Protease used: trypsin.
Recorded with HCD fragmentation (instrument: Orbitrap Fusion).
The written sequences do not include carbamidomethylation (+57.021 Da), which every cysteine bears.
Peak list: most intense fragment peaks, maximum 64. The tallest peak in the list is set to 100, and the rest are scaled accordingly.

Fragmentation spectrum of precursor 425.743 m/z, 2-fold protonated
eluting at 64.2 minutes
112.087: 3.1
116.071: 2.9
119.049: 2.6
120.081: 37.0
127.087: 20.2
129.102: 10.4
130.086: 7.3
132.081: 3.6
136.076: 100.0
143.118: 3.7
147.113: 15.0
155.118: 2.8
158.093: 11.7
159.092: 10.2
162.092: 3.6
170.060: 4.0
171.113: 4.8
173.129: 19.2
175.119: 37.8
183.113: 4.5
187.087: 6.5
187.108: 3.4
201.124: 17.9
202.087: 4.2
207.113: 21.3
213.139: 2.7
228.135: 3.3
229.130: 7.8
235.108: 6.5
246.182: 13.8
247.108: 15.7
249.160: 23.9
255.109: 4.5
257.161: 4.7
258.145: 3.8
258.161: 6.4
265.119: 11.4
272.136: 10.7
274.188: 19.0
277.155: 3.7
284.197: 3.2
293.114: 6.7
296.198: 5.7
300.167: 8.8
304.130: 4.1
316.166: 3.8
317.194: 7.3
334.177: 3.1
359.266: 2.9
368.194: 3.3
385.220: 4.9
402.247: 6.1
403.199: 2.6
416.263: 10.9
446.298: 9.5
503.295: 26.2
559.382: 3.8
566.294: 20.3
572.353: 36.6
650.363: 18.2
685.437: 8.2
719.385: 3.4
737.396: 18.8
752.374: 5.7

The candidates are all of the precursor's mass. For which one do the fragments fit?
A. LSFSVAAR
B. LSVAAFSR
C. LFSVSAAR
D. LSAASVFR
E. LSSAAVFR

LSFSVAAR, labeled A. Totals of matched b and y ions: 7 for A, 4 for B, 4 for C, 4 for D and 4 for E.

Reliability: 99%
Ions assigned:
imm(R-NH3): 112.087
imm(F): 120.081
y1-NH3: 158.093
a2: 173.129
y1: 175.119
b2-H2O: 183.113
b2: 201.124
y2-NH3: 229.130
int SVA: 258.145
y3-NH3: 300.167
int FSV-H2O: 316.166
y3: 317.194
int FSV: 334.177
y4: 416.263
y5: 503.295
y6: 650.363
y7-H2O: 719.385
y7: 737.396